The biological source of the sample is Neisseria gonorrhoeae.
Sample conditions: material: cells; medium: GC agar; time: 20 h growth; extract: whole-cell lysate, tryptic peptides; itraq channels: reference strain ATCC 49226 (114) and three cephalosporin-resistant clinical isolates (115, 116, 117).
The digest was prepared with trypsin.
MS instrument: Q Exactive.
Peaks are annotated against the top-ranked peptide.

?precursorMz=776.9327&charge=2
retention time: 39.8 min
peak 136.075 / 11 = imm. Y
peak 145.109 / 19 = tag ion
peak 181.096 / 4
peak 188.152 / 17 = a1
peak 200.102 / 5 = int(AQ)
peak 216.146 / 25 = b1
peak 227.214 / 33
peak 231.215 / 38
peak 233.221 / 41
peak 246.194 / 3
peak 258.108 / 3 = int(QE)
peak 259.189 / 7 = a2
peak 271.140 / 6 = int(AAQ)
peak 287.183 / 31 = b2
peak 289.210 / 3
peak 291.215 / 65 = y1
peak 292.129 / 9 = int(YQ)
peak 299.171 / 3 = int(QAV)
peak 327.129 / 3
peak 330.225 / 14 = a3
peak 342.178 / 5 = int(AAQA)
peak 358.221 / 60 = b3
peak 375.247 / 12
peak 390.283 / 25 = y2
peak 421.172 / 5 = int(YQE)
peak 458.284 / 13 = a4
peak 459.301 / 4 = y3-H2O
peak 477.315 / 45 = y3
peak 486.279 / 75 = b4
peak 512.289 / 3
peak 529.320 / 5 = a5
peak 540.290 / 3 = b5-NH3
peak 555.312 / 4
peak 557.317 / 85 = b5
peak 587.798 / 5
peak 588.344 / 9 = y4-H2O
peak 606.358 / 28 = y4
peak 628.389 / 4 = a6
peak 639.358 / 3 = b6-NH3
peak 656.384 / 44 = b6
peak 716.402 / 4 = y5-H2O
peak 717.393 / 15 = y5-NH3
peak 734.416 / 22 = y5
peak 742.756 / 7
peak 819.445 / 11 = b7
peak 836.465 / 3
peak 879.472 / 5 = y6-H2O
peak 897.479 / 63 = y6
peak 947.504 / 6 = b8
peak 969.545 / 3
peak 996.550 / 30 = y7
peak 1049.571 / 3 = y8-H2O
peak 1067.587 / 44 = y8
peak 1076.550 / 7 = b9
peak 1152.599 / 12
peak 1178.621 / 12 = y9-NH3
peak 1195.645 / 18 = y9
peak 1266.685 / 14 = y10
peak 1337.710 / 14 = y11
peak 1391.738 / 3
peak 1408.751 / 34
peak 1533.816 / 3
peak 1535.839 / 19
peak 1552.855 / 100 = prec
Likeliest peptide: (+144.10)-AAAQAVYQESVK(+144.10)
Confidence: secure, 99%
Modified residues: an iTRAQ 4-plex tag on the N-terminus and an iTRAQ 4-plex tag on K12 | Calculated mass: 1551.8500 Da | Precursor error: +0.5 ppm | Bond coverage: 11 of 11 | Measured neutral mass: 1551.851 Da | Stretches of unproven order: none